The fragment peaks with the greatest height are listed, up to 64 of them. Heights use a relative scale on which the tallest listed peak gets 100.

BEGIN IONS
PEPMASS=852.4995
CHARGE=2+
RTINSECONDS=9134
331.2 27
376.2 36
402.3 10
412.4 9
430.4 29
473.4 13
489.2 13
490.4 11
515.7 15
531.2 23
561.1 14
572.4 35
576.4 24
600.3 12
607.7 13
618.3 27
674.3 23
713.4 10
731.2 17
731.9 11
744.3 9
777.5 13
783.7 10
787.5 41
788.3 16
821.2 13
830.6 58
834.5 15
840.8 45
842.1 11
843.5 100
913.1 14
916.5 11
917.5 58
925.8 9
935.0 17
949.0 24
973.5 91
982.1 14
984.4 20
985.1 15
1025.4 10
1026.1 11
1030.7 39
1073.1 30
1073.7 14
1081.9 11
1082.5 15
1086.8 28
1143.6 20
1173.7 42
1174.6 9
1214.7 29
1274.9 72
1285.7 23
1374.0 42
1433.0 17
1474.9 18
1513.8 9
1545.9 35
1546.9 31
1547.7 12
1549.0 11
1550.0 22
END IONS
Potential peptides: {"(tmt)-TVTSLGELLAAFPR": "99%"}
PTMs: a TMT 6/10/11-plex tag on the N-terminus
Monoisotopic mass: 1702.9821 Da
Mass error: +1.4 ppm
Explained intensity: 54%
Bond coverage: 12 of 13
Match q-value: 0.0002
Organism: Paratrimastix pyriformis
Observed mass: 1702.984 Da
Order not fixed by the main ion series: P13-R14
Assigned peaks: 843.5 precursor-18^2; 973.5 y9; 1274.9 y12; 917.5 b7; 1374.0 y13; 1173.7 y11; 787.5 y7; 1030.7 b8; 430.4 b2; 1214.7 b10; 1086.8 y10; 331.2 b1; 618.3 b4; 1285.7 b11; 531.2 b3; 674.3 y6; 1143.6 b9; 1433.0 b12; 561.1 y5; 473.4 y4-17; 600.3 b4-18; 916.5 y8; 713.4 b5-18; 402.3 a2; 412.4 b2-18; 1174.6 y11 iso1

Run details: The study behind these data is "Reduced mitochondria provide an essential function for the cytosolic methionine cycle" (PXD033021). Biological source: Paratrimastix pyriformis. Sample conditions: material: cells; tmt channels: differential centrifugation subcellular fractions (LOPIT). The proteins were cleaved with trypsin. How were the spectra acquired? On Orbitrap Fusion, using CID. Fragments were measured at unit resolution, so match them within 0.5 m/z.